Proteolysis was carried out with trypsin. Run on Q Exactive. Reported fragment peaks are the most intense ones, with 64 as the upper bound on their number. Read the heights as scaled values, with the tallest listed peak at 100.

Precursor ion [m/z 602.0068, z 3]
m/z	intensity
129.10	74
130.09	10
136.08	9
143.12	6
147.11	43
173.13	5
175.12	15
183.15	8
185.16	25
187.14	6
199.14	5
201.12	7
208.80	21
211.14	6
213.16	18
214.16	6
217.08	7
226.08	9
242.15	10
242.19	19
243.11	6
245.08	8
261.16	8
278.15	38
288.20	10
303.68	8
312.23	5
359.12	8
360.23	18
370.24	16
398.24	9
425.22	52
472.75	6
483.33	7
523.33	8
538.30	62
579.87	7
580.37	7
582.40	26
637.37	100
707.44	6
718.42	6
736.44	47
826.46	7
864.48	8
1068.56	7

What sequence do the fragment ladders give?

For the precursor at m/z 602.0068 in charge state 3+, the neutral mass is 1802.999 Da.

y series (read from the C-terminus; start 19.018, water plus a proton):
y1 147.11: +128.09 = K
y2 278.15: +131.04 = M
y3 425.22: +147.07 = F
y4 538.30: +113.08 = L/I
y5 637.37: +99.07 = V
y6 736.44: +99.07 = V
Last y ion to MH+: 1067.57 = a stretch that the mass alone does not identify

b series, N-terminal residue first, counted from a proton (1.007):
b2 242.19: +241.18 = tentatively K + L/I, order unknown
b3 370.24: +128.05 = Q
b4 483.33: +113.09 = L/I
b5 582.40: +99.07 = V
b7 826.46: +244.06 = tentatively D + E, order unknown
b9 1068.56: +242.10 = tentatively N + Q, order unknown

These steps get as far as <241.18>QLV<244.06><242.10>VVLFMK, leaving the gaps open. L = Leu or Ile.

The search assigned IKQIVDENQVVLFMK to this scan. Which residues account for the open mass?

Gap 241.18 -> IK (241.179)
Gap 244.06 -> DE (244.070)
Gap 242.10 -> NQ (242.102)
Calculated mass 1802.996 Da; observed 1802.999 Da.

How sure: 99%
Fragment assignments:
y5 637.37
y1-H2O 129.10
y4 538.30
y3 425.22
y6 736.44
y1 147.11
y2 278.15
b5 582.40
internal IV-CO 185.16
b2 242.19
internal VLF 360.23
internal IV 213.16
b3 370.24
internal QI 242.15
y1-NH3 130.09
internal LF 261.16
internal DE 245.08
internal DEN 359.12
b9 1068.56
b7 826.46
b4 483.33
internal DE-CO 217.08
internal QI-CO 214.16
internal NQ 243.11
internal VV 199.14
internal VVL 312.23